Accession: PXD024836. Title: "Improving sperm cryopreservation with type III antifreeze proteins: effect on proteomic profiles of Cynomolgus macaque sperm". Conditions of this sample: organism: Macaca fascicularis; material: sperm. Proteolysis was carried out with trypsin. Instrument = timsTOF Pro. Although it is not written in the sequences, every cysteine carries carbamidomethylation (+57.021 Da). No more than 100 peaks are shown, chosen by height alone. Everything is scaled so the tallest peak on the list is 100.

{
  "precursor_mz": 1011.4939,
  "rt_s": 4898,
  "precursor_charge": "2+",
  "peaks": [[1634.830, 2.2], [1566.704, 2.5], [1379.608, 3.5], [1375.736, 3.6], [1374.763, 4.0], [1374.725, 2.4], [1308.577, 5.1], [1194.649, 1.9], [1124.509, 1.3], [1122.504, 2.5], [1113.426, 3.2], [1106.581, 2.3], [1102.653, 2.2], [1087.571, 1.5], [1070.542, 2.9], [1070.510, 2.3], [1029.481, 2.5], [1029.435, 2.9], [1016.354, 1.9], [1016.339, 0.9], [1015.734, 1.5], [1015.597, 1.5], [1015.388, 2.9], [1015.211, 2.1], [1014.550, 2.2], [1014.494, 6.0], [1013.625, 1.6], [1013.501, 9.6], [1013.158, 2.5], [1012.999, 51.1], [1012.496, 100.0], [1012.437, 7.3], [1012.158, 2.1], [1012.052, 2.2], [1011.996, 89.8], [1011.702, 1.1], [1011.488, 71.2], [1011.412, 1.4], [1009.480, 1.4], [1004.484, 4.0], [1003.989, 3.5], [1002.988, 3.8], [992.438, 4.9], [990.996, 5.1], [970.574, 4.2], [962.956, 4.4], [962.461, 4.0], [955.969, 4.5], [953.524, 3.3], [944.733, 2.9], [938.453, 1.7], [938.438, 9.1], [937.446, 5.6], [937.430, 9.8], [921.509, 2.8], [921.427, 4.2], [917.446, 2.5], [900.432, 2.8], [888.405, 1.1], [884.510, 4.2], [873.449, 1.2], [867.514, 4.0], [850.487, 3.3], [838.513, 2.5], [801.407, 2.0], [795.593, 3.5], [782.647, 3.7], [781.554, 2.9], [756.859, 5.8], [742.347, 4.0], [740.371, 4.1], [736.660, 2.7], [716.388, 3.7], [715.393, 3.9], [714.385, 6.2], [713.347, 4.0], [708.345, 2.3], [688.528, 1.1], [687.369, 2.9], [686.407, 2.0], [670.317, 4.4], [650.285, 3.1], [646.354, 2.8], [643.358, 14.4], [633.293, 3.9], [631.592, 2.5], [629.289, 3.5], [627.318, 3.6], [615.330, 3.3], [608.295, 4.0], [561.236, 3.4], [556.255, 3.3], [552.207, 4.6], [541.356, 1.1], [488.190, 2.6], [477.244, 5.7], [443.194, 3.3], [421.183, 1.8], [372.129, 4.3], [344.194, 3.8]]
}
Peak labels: 1011.996 prec^2 iso1, 1011.488 prec^2, 643.358 b5, 714.385 b6, 477.244 y4, 937.446 y8, 1308.577 y11, 715.393 b6 iso1, 1002.988 prec-NH3^2, 344.194 b3, 1379.608 y12, 1122.504 y10, 938.453 y8 iso1
Candidates:
* VPFLWAWNAPSEFCLGK (confidence 90%)
Mods: only the fixed ones; Molecular formula: C98H136N22O23S; Share of listed intensity explained: 34%; Cleavages seen: 6 of 16; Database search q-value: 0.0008; Measured neutral mass: 2020.973 Da; Cleavage: one end was not made by the enzyme